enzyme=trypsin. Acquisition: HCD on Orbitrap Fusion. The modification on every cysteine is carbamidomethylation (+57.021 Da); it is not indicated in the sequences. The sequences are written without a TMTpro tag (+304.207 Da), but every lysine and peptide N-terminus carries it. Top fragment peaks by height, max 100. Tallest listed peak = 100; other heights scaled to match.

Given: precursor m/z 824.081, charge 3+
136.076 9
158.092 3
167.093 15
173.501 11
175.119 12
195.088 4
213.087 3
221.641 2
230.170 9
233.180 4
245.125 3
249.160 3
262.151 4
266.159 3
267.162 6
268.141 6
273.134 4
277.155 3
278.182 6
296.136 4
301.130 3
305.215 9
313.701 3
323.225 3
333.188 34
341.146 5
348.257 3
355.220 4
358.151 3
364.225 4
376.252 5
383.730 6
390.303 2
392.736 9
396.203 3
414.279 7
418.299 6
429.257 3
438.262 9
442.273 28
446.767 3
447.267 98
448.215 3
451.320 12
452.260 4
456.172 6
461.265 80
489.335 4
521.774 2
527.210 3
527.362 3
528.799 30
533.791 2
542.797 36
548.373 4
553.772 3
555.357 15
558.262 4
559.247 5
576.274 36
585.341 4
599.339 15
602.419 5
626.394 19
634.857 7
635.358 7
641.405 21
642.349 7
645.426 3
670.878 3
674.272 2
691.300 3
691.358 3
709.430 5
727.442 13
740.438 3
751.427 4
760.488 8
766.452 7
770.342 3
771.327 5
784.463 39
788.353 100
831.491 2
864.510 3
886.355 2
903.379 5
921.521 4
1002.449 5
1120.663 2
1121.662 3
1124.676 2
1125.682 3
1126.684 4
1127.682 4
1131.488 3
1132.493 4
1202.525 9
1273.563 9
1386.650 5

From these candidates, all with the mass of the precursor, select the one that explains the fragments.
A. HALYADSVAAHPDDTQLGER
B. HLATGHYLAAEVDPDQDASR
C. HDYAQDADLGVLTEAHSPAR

B, that is, HLATGHYLAAEVDPDQDASR. Match counts for b and y ions: 5 for A, 28 for B and 4 for C.

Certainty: firm, 99%
Peak labels:
175.12  y1 +R
262.15  y2 +S
333.19  y3 +A
448.22  y4 +D
576.27  y5 +Q
691.30  y6 +D
788.35  y7 +P
903.38  y8 +D
1002.45  y9 +V
1131.49  y10 +E
1202.53  y11 +A
1273.56  y12 +A
1386.65  y13 +L
442.27  b1 +H
221.64  b1++
555.36  b2 +L
278.18  b2++
626.39  b3 +A
313.70  b3++
727.44  b4 +T
364.23  b4++
784.46  b5 +G
392.74  b5++
921.52  b6 +H
461.27  b6++
542.80  b7++ +Y
599.34  b8++ +L
634.86  b9++ +A
158.09  y1-NH3
245.13  y2-NH3
558.26  y5-H2O
559.25  y5-NH3
674.27  y6-NH3
770.34  y7-H2O
771.33  y7-NH3
886.36  y8-NH3
709.43  b4-H2O
355.22  b4-H2O++
766.45  b5-H2O
383.73  b5-H2O++
452.26  b6-H2O++
533.79  b7-H2O++
414.28  a1
527.36  a2
167.09  int(GH-CO)
195.09  int(GH)
213.09  int(DP)
249.16  int(YL-CO)
273.13  int(HY-CO)
277.16  int(YL)
296.14  int(TGH)
301.13  int(HY)
341.15  int(PDQ)
358.15  int(GHY)
456.17  int(DPDQ)
527.21  int(PDQDA)
136.08  imm Y
305.22  tag ion
635.36  b9++ isotope
1132.49  y10 isotope